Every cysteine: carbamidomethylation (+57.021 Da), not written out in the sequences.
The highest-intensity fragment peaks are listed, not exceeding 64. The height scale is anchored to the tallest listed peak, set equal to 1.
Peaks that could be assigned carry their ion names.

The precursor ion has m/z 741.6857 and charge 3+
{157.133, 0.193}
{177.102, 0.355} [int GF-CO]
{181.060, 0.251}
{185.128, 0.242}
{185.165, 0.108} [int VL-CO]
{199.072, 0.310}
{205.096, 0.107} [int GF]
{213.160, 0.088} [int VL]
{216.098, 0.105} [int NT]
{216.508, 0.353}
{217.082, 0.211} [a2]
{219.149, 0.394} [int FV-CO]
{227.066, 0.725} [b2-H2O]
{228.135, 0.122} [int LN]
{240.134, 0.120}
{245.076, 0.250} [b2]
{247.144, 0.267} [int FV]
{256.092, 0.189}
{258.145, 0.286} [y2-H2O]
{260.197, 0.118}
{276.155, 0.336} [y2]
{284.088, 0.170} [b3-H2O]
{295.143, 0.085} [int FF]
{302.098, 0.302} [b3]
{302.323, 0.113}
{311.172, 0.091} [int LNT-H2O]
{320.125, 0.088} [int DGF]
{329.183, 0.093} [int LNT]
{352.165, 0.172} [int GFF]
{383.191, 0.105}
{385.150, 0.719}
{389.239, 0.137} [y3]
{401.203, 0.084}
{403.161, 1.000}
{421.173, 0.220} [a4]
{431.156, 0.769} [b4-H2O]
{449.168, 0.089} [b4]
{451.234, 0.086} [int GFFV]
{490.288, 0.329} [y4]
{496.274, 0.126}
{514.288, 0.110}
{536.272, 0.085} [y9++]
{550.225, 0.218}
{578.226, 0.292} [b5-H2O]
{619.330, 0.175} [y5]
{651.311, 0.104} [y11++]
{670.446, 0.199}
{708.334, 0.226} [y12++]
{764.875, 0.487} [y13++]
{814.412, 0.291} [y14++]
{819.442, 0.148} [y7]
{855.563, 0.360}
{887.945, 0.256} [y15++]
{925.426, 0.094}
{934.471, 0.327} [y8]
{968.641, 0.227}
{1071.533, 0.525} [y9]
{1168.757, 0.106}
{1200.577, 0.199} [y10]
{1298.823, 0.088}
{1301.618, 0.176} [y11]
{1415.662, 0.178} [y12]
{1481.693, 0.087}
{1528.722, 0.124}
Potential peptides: {"EDGFFVLNTEHDTVETLEK": "99%"}
Modifications: none; Precursor mass error: -1.2 ppm; Intensity explained: 63%; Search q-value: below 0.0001; Precursor neutral mass: 2222.035 Da

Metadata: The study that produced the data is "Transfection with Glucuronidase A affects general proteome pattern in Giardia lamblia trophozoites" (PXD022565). The sample was obtained from Giardia duodenalis assemblage B. Recorded for this sample: strain: WBC6; material: trophozoites; genotype: wild type (untransfected); medium: modified TYI-S-33. Peptides were generated by digestion with trypsin. Recorded with HCD fragmentation (instrument: Q Exactive HF).